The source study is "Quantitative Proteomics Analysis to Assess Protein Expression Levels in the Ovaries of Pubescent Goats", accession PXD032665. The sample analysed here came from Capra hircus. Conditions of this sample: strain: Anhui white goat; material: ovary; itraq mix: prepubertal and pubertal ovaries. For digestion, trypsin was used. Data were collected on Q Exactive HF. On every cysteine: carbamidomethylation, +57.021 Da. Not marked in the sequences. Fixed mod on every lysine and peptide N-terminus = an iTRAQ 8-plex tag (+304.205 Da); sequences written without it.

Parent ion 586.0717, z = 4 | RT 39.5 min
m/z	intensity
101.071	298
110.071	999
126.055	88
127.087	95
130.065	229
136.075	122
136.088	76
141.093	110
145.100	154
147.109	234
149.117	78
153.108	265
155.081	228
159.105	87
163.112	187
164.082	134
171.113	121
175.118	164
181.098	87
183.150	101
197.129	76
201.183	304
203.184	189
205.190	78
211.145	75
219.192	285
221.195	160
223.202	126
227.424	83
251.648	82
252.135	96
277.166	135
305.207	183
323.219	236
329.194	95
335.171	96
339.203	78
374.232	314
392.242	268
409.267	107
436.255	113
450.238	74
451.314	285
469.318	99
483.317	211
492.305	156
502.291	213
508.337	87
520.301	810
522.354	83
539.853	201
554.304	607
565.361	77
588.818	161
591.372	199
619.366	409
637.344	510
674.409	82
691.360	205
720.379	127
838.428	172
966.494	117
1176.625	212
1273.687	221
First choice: SQVPPGPTPPLQFHPQGPR (0.99)
Modified residues: only the fixed ones; Theoretical neutral mass: 2340.2646 Da; Precursor mass error: -2.9 ppm; Explained intensity: 55%; Neutral mass: 2340.258 Da
Marked peaks:
mz,ion
101.071,immonium Q
110.071,immonium H
127.087,internal PG-CO
155.081,internal PG
175.118,y(1)
183.150,internal PL-CO
197.129,internal VP
211.145,internal PL
252.135,internal PPG
329.194,y(3)
339.203,internal PLQ
392.242,b(1)
436.255,internal PPLQ
492.305,a(2)
502.291,b(2)-H2O
520.301,b(2)
554.304,y(5)
588.818,y(10)++
591.372,a(3)
619.366,b(3)
637.344,y(11)++
691.360,y(6)
720.379,internal PPLQFH
838.428,y(7)
966.494,y(8)
1176.625,y(10)
1273.687,y(11)